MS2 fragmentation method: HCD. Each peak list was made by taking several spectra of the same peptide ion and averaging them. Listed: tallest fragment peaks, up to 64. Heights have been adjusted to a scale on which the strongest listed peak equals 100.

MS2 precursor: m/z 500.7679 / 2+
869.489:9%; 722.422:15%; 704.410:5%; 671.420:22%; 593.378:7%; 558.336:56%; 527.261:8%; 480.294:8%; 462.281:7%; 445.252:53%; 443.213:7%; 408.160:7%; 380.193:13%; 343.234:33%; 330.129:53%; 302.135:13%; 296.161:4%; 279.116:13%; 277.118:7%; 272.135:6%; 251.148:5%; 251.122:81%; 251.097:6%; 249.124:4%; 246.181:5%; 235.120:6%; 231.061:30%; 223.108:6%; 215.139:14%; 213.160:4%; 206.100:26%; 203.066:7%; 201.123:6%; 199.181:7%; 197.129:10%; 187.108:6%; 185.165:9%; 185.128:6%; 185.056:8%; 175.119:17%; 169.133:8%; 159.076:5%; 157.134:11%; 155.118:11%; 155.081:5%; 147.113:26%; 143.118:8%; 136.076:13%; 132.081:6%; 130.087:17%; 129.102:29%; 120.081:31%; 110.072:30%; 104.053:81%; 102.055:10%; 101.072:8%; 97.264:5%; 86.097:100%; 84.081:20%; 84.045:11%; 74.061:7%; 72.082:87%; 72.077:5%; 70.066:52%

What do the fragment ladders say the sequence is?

The precursor, m/z 500.7679 with charge state 2+, has neutral mass 999.521 Da.

y series, read from the C-terminus, beginning at water plus a proton (19.018):
y1 147.113: +128.095 = K
y2 246.181: +99.068 = V
y3 343.234: +97.053 = P
y4 480.294: +137.060 = H
y5 593.378: +113.084 = L/I
y6 722.422: +129.044 = E
y7 869.489: +147.067 = F
The gap from the last y ion to the whole peptide (MH+) is 131.04, which corresponds to M

b series read N-terminus first; origin at a proton (1.007):
b2 279.116: +278.109 = maybe D + Y, or F + M; order not shown
b3 408.160: +129.044 = E

The spectrum matches MFEIHPVK, whose calculated mass is 999.521 Da. The mass differences alone cannot distinguish L from I.

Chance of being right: 99%
Peak labels:
y1: 147.113
y2: 246.181
y3: 343.234
y4: 480.294
y5: 593.378
y6: 722.422
y7: 869.489
b2: 279.116
b3: 408.160
y1-18: 129.102
y1-17: 130.087
y4-18: 462.281
y6-18: 704.410
a2: 251.122
internal PV-28: 169.133
internal PV: 197.129
internal HP: 235.120
internal FE-28: 249.124
internal IH: 251.148
internal FE: 277.118
internal EIH: 380.193
internal FEIH: 527.261
imm(P): 70.066
imm(V): 72.082
imm(E-18): 84.045
imm(K-17): 84.081
imm(L/I): 86.097
imm(E): 102.055
imm(M): 104.053
imm(H): 110.072
imm(F): 120.081